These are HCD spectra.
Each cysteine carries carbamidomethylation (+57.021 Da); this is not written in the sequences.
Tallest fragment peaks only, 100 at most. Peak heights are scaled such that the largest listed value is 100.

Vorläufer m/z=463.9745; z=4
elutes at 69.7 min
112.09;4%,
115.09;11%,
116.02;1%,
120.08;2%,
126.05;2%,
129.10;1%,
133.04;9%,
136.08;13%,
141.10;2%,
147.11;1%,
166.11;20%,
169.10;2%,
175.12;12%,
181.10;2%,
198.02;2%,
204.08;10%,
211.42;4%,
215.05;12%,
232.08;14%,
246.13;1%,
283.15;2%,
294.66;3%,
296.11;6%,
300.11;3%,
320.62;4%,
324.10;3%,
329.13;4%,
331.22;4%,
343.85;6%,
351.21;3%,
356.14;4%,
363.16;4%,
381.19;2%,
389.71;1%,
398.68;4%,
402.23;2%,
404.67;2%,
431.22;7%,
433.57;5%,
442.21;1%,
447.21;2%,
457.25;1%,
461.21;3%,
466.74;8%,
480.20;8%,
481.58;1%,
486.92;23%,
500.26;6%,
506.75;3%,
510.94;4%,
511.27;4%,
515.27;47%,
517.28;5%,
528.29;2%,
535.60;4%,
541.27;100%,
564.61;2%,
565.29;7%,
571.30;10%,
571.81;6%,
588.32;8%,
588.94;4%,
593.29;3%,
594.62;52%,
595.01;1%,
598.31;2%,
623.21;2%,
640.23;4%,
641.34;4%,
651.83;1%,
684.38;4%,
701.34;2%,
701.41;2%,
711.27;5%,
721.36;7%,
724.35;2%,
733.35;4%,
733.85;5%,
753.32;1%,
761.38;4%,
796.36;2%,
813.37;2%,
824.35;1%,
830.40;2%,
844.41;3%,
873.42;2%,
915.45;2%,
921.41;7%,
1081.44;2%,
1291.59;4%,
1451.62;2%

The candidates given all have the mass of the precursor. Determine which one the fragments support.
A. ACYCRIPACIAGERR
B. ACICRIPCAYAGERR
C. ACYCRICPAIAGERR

A, which is ACYCRIPACIAGERR. The b and y ion matches total 23 for A, 9 for B and 20 for C.

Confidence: 0.99
Marked peaks: y13^3 541.27; y14^3 594.62; y9^2 515.27; y12^3 486.92; y2^2 166.11; b2 232.08; immonium Y 136.08; y1 175.12; y5-17 571.30; a2 204.08; immonium C(cam) 133.04; YCR internal 480.20; y5 588.32; y8^2 466.74; y12-17^2 721.36; y7^2 431.22; b7 921.41; CY-28 internal 296.11; y9^3 343.85; y4-17 500.26; y10^2 571.81; y4 517.28; b5 711.27; y11^3 433.57; b5^2 356.14; PAC internal 329.13; y11-17^2 641.34; CYCR internal 640.23; immonium R-17 112.09; y2 331.22; y6-17 684.38; b7^2 461.21; y9-17^2 506.75; YCRI internal 593.29; y5^2 294.66; y7-17 844.41; y6^2 351.21; CY internal 324.10; y8-17 915.45; y6 701.41; PA-28 internal 141.10; PA internal 169.10; a6 796.36; b13-17^2 753.32; IPAC internal 442.21; b6 824.35